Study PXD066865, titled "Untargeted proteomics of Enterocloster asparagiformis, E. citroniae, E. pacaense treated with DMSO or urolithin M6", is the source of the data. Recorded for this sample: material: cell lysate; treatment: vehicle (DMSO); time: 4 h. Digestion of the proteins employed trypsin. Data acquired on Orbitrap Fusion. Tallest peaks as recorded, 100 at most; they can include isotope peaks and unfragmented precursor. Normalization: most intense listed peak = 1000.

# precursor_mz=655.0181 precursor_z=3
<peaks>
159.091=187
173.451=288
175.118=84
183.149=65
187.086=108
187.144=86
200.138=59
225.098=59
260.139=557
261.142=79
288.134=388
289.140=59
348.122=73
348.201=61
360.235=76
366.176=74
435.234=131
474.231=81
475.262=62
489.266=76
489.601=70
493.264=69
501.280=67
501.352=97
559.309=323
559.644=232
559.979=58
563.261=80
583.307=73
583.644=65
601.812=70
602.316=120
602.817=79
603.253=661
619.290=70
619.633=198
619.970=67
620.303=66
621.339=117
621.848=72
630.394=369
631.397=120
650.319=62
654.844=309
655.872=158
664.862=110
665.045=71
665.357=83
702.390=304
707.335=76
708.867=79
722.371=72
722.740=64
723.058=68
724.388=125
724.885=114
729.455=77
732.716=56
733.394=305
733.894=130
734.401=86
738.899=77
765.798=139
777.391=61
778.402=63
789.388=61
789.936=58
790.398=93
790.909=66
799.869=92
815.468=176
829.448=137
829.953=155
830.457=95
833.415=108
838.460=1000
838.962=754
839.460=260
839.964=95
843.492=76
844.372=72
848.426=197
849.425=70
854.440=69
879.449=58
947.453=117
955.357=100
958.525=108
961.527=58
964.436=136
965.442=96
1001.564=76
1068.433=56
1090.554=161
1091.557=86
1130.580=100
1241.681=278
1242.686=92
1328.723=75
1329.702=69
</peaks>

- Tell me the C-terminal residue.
  Lysine, K.

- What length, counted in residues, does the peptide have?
  Number of residues: 17.

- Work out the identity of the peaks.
  - y15(2+), 838.460
- y15(2+) 13C, 838.962
- a2, 260.139
- b2, 288.134
- y5, 630.394
- y15(3+), 559.309
- y13(2+), 733.394
- y11, 1241.681
- y15(2+) 13C2, 839.460
- y15(3+) 13C, 559.644
- immonium W, 159.091
- y15-17(2+), 829.953
- y15-18(2+), 829.448
- int. PLHS, 435.234
- y13(2+) 13C, 733.894
- y13-18(2+), 724.388
- y5 13C, 631.397
- y11(2+), 621.339
- y13-18(2+) 13C, 724.885
- y12(2+), 664.862
- y8, 958.525
- y4, 501.352
- y15(2+) 13C3, 839.964
- y15-17(2+) 13C, 830.457
- y11 13C, 1242.686
- y13(2+) 13C2, 734.401
- a2 13C, 261.142
- y6, 729.455
- y7, 843.492
- y12, 1328.723
- b6, 722.371
- int. PLH, 348.201
- b2 13C, 289.140
- y15(3+) 13C2, 559.979
- y14(2+), 789.936

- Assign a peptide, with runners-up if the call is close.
  #1 TWPLHSPSVDNVEVVRK	99%